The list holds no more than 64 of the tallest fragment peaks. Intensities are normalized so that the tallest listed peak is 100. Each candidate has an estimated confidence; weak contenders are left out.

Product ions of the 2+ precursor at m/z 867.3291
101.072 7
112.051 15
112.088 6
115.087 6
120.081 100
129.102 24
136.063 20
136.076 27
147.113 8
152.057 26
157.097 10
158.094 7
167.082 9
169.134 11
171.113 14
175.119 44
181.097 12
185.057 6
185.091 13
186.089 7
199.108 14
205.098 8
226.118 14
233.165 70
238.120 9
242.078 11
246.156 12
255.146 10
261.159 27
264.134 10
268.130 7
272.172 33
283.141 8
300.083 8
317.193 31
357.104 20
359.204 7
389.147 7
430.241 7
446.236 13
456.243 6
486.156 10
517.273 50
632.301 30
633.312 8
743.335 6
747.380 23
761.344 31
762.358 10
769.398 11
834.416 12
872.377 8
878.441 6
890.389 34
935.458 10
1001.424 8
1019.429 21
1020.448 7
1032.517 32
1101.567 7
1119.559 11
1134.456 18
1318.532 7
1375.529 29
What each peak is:
175.119,y1
246.156,y2
317.193,y3
446.236,y4
517.273,y5
632.301,y6
761.344,y7
890.389,y8
1019.429,y9
1134.456,y10
261.159,b2
158.094,y1-NH3
743.335,y7-H2O
872.377,y8-H2O
1001.424,y9-H2O
1375.529,y13-H3PO4
233.165,a2
205.098,internal-FG
112.088,R-NH3 immonium
120.081,F immonium
Top hit: LFGS(+79.97)DDEEEDAEAAR
Estimated probability: 0.99
Calculated mass: 1732.6465 Da
Error: -1.7 ppm
Matched intensity: 51%
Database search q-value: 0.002
Protein: Elongation factor 1-beta (NCU06035, Q7S4F0)
Residues: 109-123
Species: Neurospora crassa
Observed mass: 1732.644 Da
Termini: one end was not made by the enzyme
Order not shown by the fragments: L1-F2, G3-D5

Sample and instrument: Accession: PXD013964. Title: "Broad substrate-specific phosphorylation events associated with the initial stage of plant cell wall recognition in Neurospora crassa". The sample under study is from Neurospora crassa. Experimental condition: strain: FGSC 2489; genotype: wild type; medium: Vogel's salts, pre-grown on 2% sucrose; treatment: cellobiose; dose: 0.5%; time: 2 minute; extract: IMAC phosphopeptide enrichment. The protein sample was treated with trypsin for digestion. Analysis was carried out on Q Exactive.